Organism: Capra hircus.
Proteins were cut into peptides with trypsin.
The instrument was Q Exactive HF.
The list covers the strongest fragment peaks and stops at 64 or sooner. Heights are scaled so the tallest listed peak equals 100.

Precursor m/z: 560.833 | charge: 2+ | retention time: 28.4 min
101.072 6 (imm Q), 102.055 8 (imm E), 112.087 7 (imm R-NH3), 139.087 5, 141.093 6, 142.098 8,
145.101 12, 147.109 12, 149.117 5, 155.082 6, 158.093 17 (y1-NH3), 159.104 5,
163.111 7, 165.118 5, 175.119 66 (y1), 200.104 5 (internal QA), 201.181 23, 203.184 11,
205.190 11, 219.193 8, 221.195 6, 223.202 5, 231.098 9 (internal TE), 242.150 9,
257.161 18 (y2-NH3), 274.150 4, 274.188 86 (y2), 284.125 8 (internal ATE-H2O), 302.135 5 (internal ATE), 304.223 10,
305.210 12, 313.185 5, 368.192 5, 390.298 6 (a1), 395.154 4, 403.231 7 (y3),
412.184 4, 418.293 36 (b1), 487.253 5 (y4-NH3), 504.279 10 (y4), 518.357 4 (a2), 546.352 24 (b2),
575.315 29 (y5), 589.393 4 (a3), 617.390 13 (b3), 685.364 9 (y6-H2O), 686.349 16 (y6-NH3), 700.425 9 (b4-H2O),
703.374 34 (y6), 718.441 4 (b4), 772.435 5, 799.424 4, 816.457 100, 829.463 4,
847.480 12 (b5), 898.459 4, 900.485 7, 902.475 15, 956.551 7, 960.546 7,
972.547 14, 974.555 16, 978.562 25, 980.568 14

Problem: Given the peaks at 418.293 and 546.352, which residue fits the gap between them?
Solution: Difference 128.059, in line with glutamine (Q) (residue mass 128.059).

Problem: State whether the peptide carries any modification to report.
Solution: Modified: yes (an iTRAQ 8-plex tag on the N-terminus).

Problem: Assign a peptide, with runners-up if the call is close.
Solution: (+304.21)-LQATEVR
Confidence in the match: 99%

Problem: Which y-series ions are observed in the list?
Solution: y1, y2, y3, y4, y5 and y6.

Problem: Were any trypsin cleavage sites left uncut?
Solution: Zero missed sites.